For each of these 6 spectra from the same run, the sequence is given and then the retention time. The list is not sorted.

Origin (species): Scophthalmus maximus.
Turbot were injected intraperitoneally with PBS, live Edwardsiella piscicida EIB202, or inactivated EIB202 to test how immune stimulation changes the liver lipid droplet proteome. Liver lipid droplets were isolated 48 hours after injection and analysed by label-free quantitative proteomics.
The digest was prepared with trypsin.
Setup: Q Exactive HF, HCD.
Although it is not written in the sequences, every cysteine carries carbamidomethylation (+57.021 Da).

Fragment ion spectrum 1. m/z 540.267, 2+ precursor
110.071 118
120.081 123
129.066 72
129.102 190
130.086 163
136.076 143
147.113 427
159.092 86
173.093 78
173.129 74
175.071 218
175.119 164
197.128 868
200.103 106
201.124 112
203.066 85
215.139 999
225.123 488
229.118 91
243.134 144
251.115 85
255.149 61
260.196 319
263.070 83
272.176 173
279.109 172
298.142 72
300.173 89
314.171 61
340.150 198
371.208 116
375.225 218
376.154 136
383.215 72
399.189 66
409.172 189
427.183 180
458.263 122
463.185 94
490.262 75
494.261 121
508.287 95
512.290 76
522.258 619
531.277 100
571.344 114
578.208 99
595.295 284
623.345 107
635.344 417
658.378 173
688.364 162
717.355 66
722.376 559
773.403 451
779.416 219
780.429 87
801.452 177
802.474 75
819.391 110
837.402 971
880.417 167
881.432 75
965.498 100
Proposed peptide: ELDSLM(ox)DIK
Confidence: near certain, 99%
Other possibilities: n/a
What each peak is:
129.102,y1-18
130.086,y1-17
147.113,y1
173.129,int. SL-28
175.071,int. DS-28
201.124,int. SL
203.066,int. DS
215.139,a2
225.123,b2-18
229.118,int. LD
243.134,b2
260.196,y2
263.070,int. M(ox)D
340.150,b3-18
375.225,y3
376.154,int. LM(ox)D
427.183,b4-18
458.263,y4-64
463.185,int. DSLM(ox)
522.258,y4
571.344,y5-64
635.344,y5
658.378,y6-64
722.376,y6
773.403,y7-64
819.391,y7-18
837.402,y7
Further peaks fit a co-eluting peptide: WLAIPDHAR [z=2] - y1 175.119, b2 300.173, b3 371.208, y3 383.215, y5 595.295, y7 779.416
Eluted at 26.7 min

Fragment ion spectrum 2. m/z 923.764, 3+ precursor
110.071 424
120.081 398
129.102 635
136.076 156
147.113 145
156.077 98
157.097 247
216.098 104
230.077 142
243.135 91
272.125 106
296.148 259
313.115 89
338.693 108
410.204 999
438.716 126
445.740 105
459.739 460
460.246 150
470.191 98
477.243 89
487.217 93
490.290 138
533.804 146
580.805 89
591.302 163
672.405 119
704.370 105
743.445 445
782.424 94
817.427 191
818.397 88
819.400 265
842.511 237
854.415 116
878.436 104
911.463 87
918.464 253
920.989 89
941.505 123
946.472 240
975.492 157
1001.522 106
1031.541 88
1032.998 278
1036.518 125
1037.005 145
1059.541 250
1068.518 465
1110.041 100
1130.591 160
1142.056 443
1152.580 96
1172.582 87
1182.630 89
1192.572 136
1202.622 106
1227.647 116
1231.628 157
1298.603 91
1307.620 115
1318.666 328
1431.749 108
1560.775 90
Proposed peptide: GVDNTFADELM(ox)ELSTAIEHQEYIK
Confidence: very likely, 90%
Other possibilities: n/a
What each peak is:
110.071,imm. H
120.081,imm. F
129.102,a2
136.076,imm. Y
147.113,y1
157.097,b2
216.098,int. NT
230.077,int. DN
243.135,int. EL
272.125,b3
470.191,b5-17
487.217,b5
817.427,y6
854.415,y14^2+
946.472,y7
975.492,y16^2+
1032.998,y17^2+
1036.518,y18-64^2+
1059.541,y8
1068.518,y18^2+
1130.591,y9
1142.056,y19^2+
1192.572,y20^2+
1231.628,y10
1298.603,y22-17^2+
1318.666,y11
1431.749,y12
1560.775,y13
Eluted at 81.5 min

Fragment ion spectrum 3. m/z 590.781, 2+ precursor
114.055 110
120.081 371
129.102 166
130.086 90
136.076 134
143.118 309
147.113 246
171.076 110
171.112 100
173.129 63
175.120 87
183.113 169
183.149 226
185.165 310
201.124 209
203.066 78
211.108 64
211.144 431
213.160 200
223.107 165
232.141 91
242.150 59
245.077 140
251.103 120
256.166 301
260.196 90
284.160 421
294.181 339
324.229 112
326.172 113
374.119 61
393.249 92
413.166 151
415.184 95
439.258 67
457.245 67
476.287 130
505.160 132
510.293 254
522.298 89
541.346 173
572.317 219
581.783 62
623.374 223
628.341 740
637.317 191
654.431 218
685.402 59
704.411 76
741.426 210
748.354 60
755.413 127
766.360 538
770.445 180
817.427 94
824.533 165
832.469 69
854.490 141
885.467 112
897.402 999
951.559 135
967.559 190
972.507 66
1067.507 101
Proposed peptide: (ac)-AGLMEDEVFK
Confidence: near certain, 99%
Other possibilities: n/a
What each peak is:
114.055,b1
120.081,imm. F
129.102,y1-18
130.086,y1-17
147.113,y1
171.076,b2
256.166,a3
284.160,b3
294.181,y2
374.119,int. EDE
393.249,y3
505.160,int. MEDE
637.317,y5
748.354,y6-18
766.360,y6
897.402,y7
1067.507,y9
Further peaks fit a co-eluting peptide: DELGILGPVIR [z=2] - y1 175.120, b2 245.077, b4 415.184, y5 541.346, y6 654.431, y8 824.533
Eluted at 62.6 min

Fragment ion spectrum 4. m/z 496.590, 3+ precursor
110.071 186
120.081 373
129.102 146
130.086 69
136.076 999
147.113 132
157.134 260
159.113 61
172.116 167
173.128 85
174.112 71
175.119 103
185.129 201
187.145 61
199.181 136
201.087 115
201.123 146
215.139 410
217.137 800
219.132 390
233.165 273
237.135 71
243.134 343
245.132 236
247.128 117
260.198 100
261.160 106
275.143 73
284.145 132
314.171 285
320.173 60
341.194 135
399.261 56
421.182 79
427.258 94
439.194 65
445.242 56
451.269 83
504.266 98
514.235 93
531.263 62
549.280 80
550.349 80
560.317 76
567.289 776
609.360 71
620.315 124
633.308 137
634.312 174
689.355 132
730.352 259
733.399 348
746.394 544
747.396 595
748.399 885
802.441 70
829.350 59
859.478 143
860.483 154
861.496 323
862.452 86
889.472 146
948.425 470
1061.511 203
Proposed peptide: IEAIISMYPEGHK
Confidence: near certain, 99%
Other possibilities: n/a
What each peak is:
110.071,imm. H
129.102,y1-18
130.086,y1-17
136.076,imm. Y
147.113,y1
215.139,a2
243.134,b2
275.143,y5-18^2+
284.145,y5^2+
314.171,b3
341.194,y3
399.261,a4
421.182,int. PEGH
427.258,b4
531.263,y9^2+
549.280,y5-18
567.289,y5
609.360,b6-18
730.352,y6
948.425,y8
1061.511,y9
Further peaks fit a co-eluting peptide: MLLEDELK [z=2] - b2 245.132, y2 260.198, y4 504.266, y5 633.308, y6 746.394, y7 859.478
Eluted at 36.3 min

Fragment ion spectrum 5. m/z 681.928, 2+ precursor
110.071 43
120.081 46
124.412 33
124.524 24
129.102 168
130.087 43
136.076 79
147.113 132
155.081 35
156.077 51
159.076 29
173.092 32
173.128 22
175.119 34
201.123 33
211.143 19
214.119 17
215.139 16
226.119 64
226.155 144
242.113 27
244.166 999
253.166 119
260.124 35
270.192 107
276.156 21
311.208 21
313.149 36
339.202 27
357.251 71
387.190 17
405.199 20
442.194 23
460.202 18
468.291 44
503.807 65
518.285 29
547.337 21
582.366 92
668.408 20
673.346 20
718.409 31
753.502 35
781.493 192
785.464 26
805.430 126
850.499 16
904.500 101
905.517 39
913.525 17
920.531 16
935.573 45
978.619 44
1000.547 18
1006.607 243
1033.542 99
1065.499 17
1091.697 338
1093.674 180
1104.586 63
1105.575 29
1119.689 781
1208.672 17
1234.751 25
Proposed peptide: IRPITSLPGALPK
Confidence: near certain, 99%
Other possibilities: n/a
What each peak is:
129.102,y1-18
130.087,y1-17
147.113,y1
155.081,int. PG
173.128,int. SL-28
201.123,int. SL
211.143,int. PI
215.139,int. IT
226.119,int. PGA
226.155,y2-18
244.166,y2
253.166,b2-17
270.192,b2
339.202,int. LPGA
357.251,y3
468.291,b9^2+
503.807,b10^2+
547.337,y11^2+
582.366,y6
668.408,b6
753.502,a7
781.493,b7
935.573,b9
978.619,a10
1006.607,b10
1091.697,a11
1093.674,y11
1119.689,b11
Further peaks fit a co-eluting peptide: TGTAEVSSILEEK [z=2] - b2 159.076, b3 260.124, y2 276.156, y3 405.199, b5 460.202, y4 518.285, y7 805.430, y8 904.500, y9 1033.542, y10 1104.586
Eluted at 37.3 min

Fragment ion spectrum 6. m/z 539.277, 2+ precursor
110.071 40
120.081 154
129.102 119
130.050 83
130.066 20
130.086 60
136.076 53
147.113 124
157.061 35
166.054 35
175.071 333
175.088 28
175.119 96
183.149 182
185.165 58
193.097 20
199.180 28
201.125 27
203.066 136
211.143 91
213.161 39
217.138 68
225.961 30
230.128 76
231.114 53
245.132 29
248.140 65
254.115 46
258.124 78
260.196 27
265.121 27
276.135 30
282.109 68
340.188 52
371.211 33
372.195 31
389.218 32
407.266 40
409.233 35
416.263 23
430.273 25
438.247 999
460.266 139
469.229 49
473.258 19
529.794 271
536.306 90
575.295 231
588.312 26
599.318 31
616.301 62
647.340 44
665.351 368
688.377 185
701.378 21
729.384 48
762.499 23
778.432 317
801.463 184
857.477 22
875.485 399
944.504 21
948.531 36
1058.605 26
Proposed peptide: DSPLEEFLK
Confidence: near certain, 99%
Other possibilities: n/a
What each peak is:
120.081,imm. F
129.102,y1-18
130.086,y1-17
147.113,y1
175.071,a2
183.149,int. PL-28
203.066,b2
211.143,int. PL
260.196,y2
282.109,b3-18
340.188,int. PLE
407.266,y3
438.247,y7^2+
469.229,int. PLEE
536.306,y4
616.301,int. PLEEF
647.340,y5-18
665.351,y5
729.384,int. PLEEFL
778.432,y6
857.477,y7-18
875.485,y7
944.504,y8-18
Eluted at 62.7 min